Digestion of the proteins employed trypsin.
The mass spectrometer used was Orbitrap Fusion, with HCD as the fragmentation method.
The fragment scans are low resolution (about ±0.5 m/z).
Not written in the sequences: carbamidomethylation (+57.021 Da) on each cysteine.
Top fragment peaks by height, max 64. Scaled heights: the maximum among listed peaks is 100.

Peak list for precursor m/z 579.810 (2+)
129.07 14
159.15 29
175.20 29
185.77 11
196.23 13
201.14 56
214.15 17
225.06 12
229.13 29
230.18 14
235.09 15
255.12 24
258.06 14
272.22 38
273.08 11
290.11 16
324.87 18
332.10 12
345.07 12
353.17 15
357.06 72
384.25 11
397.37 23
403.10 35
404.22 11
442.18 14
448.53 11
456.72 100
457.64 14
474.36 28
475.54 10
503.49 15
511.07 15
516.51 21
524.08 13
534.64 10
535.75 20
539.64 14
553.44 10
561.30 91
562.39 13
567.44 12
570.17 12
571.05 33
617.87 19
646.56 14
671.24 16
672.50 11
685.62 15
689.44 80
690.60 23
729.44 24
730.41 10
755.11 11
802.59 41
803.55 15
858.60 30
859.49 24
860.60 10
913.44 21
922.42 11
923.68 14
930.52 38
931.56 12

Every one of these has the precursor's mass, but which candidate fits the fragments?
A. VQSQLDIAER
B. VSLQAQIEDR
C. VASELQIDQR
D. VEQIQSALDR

The answer is D.

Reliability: 99%
Matched peaks:
  175.20 y1
  201.14 a2
  229.13 b2
  290.11 y2
  357.06 b3
  403.10 y3
  404.22 y3 isotope
  474.36 y4
  475.54 y4 isotope
  561.30 y5
  562.39 y5 isotope
  571.05 prec-H2O++
  689.44 y6
  690.60 y6 isotope
  802.59 y7
  803.55 y7 isotope
  930.52 y8
  931.56 y8 isotope